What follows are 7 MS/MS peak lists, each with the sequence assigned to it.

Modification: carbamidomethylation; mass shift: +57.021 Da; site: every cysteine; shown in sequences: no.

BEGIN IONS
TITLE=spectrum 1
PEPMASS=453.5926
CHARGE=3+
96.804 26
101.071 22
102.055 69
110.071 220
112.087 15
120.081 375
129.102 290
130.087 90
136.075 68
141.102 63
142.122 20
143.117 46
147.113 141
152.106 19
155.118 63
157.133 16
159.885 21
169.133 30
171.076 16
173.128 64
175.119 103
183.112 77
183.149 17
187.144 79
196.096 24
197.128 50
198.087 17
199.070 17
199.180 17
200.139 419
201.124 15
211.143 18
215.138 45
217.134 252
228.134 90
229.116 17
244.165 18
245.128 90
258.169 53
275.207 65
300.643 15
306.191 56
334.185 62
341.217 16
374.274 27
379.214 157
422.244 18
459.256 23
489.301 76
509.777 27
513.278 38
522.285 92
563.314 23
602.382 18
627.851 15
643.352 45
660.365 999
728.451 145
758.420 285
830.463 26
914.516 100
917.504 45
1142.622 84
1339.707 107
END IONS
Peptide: NILTSNNIDVKK
Posterior probability: 0.99
Could also be: none close
Mods: none
Theoretical neutral mass: 1357.7565 Da
Share of listed intensity explained: 24%
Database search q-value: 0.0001
Neutral mass: 1357.756 Da
Identified fragments: 200.14 (a_2), 129.10 (y_1-H2O), 147.11 (y_1), 228.13 (b_2), 130.09 (y_1-NH3), 489.30 (y_4), 275.21 (y_2), 917.50 (y_8), 509.78 (y_9²⁺), 374.27 (y_3), 830.46 (y_7), 459.26 (y_8²⁺), 602.38 (y_5), 341.22 (b_3)

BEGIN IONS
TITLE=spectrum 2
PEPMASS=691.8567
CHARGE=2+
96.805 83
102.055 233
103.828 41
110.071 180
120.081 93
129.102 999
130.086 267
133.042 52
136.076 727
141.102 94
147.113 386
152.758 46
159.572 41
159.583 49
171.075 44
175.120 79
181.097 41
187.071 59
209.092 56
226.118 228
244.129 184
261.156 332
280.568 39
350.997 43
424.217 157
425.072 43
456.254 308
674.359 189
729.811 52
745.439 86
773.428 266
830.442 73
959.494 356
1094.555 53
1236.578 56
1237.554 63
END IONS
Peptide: RALDFAVGEYNK
Posterior probability: 0.99
Could also be: none close
Mods: none
Theoretical neutral mass: 1381.6990 Da
Share of listed intensity explained: 77%
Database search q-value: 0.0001
Neutral mass: 1381.699 Da
Identified fragments: 129.10 (y_1-H2O), 136.08 (imm. Y), 147.11 (y_1), 959.49 (b_9), 261.16 (y_2), 456.25 (b_4), 130.09 (y_1-NH3), 773.43 (b_7), 102.06 (imm. E), 674.36 (b_6), 244.13 (y_2-NH3), 424.22 (y_3), 120.08 (imm. F), 830.44 (b_8), 187.07 (internal-GE), 1236.58 (b_11)

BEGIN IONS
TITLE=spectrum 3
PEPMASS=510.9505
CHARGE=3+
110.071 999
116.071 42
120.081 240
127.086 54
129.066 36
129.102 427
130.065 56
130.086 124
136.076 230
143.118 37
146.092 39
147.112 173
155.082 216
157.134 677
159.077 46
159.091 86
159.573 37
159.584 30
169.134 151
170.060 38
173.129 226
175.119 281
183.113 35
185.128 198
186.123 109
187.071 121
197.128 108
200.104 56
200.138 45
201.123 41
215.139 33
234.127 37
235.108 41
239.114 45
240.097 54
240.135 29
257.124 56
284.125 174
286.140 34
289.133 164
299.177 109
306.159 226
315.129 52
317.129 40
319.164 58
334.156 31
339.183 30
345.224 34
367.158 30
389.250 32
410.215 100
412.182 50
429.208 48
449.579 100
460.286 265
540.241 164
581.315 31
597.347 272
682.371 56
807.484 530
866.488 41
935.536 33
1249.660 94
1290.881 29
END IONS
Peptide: ALPGEQQPLHALTR
Posterior probability: 0.99
Could also be: none close
Mods: none
Theoretical neutral mass: 1529.8314 Da
Share of listed intensity explained: 59%
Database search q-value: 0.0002
Neutral mass: 1529.830 Da
Identified fragments: 110.07 (imm. H), 157.13 (a_2), 807.48 (y_7), 175.12 (y_1), 597.35 (y_5), 460.29 (y_4), 155.08 (internal-PG), 185.13 (b_2), 284.13 (internal-PGE), 540.24 (internal-PGEQQ), 187.07 (internal-GE), 299.18 (y_5²⁺), 186.12 (y_3-H2O²⁺), 197.13 (internal-LT-H2O), 449.58 (y_12³⁺), 1249.66 (y_11), 257.12 (internal-QQ), 127.09 (internal-PG-CO), 315.13 (internal-GEQ), 412.18 (internal-PGEQ), 159.08 (internal-GE-CO), 935.54 (y_8), 215.14 (internal-LT), 389.25 (y_3)

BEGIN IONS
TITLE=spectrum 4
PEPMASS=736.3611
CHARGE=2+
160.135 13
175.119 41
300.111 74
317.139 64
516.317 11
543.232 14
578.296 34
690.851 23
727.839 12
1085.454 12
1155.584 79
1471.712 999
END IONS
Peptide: CRPPVGCEELVR
Posterior probability: 0.90
Could also be: none close
Mods: only the fixed ones
Theoretical neutral mass: 1470.7072 Da
Share of listed intensity explained: 97%
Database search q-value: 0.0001
Neutral mass: 1470.708 Da
Identified fragments: 1471.71 (p), 1155.58 (y_10), 300.11 (b_2-NH3), 317.14 (b_2), 175.12 (y_1), 578.30 (y_10²⁺), 543.23 (b_9²⁺), 727.84 (p-NH3²⁺), 1085.45 (b_9), 516.32 (y_4)

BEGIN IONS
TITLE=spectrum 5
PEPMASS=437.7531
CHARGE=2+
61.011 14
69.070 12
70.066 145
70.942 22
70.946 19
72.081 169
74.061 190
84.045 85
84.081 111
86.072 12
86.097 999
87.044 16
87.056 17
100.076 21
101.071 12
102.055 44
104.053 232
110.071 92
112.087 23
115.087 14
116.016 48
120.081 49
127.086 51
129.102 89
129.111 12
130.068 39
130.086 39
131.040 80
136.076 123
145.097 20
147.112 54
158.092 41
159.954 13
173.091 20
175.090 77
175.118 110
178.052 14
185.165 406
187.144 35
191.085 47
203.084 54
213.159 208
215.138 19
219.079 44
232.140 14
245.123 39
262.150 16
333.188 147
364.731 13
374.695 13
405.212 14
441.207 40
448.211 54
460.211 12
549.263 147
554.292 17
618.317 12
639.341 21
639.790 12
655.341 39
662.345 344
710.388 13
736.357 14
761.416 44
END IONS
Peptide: IVITDTGR
Posterior probability: 0.99
Could also be: none close
Mods: none
Theoretical neutral mass: 873.4920 Da
Share of listed intensity explained: 59%
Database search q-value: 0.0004
Neutral mass: 873.492 Da
Identified fragments: 86.10 (imm. L/I), 185.17 (a_2), 662.35 (y_6), 213.16 (b_2), 74.06 (imm. T), 72.08 (imm. V), 333.19 (y_3), 549.26 (y_5), 175.12 (y_1), 448.21 (y_4), 761.42 (y_7), 158.09 (y_1-NH3), 187.14 (internal-IT-CO), 112.09 (imm. R-NH3), 215.14 (internal-IT), 232.14 (y_2)

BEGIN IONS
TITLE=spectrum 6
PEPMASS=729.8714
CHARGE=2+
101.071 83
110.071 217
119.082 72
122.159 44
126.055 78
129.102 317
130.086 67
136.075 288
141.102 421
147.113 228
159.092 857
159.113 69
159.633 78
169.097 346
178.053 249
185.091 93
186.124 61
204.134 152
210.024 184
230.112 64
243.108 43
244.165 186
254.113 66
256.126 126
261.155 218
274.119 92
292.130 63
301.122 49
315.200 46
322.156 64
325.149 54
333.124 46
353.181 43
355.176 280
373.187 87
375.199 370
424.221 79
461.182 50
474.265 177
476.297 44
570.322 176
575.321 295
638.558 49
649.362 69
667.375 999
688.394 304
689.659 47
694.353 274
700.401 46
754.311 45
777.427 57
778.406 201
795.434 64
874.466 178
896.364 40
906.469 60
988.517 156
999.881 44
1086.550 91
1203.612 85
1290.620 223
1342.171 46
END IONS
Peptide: APSSQNWLTVNGGK
Posterior probability: 0.99
Could also be: none close
Mods: none
Theoretical neutral mass: 1457.7263 Da
Share of listed intensity explained: 53%
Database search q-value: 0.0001
Neutral mass: 1457.728 Da
Identified fragments: 159.09 (imm. W), 141.10 (a_2), 375.20 (y_4), 169.10 (b_2), 129.10 (y_1-H2O), 688.39 (y_7), 575.32 (y_6), 694.35 (y_13²⁺), 147.11 (y_1), 1290.62 (y_12), 261.16 (y_3), 874.47 (y_8), 474.27 (y_5), 988.52 (y_9), 204.13 (y_2), 256.13 (b_3), 185.09 (internal-PS), 1203.61 (y_11), 101.07 (imm. Q), 130.09 (y_1-NH3), 186.12 (y_2-H2O), 325.15 (b_4-H2O), 754.31 (b_7-NH3), 243.11 (internal-QN)

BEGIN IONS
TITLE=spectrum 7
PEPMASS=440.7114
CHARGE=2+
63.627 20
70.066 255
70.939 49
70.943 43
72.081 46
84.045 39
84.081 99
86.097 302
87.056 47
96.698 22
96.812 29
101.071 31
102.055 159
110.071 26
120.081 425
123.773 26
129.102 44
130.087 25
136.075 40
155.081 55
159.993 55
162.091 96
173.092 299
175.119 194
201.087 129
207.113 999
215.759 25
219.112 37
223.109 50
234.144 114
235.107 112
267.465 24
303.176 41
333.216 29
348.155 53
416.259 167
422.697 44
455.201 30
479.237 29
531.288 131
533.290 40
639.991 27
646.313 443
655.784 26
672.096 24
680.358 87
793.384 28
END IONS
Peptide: SFDDLQR
Posterior probability: 0.99
Could also be: none close
Mods: none
Theoretical neutral mass: 879.4086 Da
Share of listed intensity explained: 57%
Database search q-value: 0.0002
Neutral mass: 879.408 Da
Identified fragments: 207.11 (a_2), 646.31 (y_5), 120.08 (imm. F), 86.10 (imm. L/I), 175.12 (y_1), 416.26 (y_3), 531.29 (y_4), 235.11 (b_2), 303.18 (y_2), 84.05 (imm. Q-NH3), 101.07 (imm. Q), 793.38 (y_6)

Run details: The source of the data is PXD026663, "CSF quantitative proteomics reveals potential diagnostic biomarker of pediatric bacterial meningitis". The sample is from Homo sapiens. Cleaved with trypsin. MS instrument: Q Exactive. These are deconvoluted peaks, so an ion of higher charge, the precursor included, can appear at its 1+ m/z.